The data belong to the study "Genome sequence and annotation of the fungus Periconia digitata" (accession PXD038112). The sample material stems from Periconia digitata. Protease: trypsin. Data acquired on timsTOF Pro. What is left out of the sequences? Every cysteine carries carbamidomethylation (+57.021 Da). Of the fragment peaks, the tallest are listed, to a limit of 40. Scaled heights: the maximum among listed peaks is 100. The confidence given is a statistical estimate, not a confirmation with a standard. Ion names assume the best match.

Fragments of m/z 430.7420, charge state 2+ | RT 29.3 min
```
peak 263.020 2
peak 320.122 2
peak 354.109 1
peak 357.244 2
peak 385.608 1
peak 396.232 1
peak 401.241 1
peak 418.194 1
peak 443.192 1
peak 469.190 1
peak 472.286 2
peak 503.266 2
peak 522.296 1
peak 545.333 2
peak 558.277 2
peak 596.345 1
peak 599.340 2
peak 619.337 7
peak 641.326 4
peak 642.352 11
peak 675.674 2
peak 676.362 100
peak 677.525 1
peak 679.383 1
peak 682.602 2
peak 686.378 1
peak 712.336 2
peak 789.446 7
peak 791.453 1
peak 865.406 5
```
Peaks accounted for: 357.244: y3 +LPK, 472.286: y4 +D, 619.337: y5 +F, 676.362: y6 +G, 789.446: y7 +L, 320.122: internal GFD
Sequences that fit:
#1 ALGFDLPK [0.99]
Mods: none
Calculated mass: 859.4804 Da
Mass error: -12.7 ppm
Explained intensity: 71%
Cleavages seen: 5 of 7
Order not shown by the fragments: L6-K8